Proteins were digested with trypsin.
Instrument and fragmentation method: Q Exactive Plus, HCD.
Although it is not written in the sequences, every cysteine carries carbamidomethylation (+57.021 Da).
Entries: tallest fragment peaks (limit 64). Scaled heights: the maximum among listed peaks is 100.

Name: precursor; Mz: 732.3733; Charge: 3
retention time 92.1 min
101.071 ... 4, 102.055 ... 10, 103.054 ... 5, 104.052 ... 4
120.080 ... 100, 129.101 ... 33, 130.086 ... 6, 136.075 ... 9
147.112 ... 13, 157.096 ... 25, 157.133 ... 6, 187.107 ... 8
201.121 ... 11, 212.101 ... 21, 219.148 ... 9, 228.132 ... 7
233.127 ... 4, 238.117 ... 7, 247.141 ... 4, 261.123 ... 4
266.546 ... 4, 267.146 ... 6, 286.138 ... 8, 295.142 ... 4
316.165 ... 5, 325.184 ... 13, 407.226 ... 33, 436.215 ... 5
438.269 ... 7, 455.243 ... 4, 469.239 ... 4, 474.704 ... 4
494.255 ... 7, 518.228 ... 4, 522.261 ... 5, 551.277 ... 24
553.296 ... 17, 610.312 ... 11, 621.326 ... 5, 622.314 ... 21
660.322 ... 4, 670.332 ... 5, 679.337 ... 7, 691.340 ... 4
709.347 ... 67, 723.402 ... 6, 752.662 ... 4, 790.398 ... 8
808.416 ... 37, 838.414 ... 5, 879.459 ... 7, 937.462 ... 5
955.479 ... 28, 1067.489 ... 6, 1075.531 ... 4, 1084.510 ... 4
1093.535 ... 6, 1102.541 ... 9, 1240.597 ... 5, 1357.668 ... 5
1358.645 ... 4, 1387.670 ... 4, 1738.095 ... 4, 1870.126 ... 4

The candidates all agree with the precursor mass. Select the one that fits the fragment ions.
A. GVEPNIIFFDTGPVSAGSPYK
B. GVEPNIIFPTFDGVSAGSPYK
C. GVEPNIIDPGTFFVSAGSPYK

It's C: GVEPNIIDPGTFFVSAGSPYK. Matched fragment ions of the b and y series: 13 for A, 13 for B and 19 for C.

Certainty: high
Fragment annotation:
ion	m/z
E immonium	102.055
F immonium	120.080
a(2)	129.101
y(1)-17	130.086
Y immonium	136.075
y(1)	147.112
b(2)	157.096
internal VS	187.107
internal PN	212.101
internal FV-28	219.148
internal NI	228.132
internal PY-28	233.127
internal FV	247.141
internal PY	261.123
internal FF-28	267.146
b(3)	286.138
internal FF	295.142
internal PNI	325.184
y(3)	407.226
internal PNII	438.269
y(9)-18(2+)	469.239
y(4)	494.255
y(5)	551.277
internal PNIID	553.296
b(6)	610.312
y(6)	622.314
y(13)-18(2+)	670.332
y(13)(2+)	679.337
y(7)-18	691.340
y(7)	709.347
b(7)	723.402
y(8)-18	790.398
y(8)	808.416
b(8)	838.414
y(9)-18	937.462
y(9)	955.479
b(11)-18	1075.531
b(11)	1093.535
y(10)	1102.541
b(12)	1240.597
y(13)	1357.668
b(13)	1387.670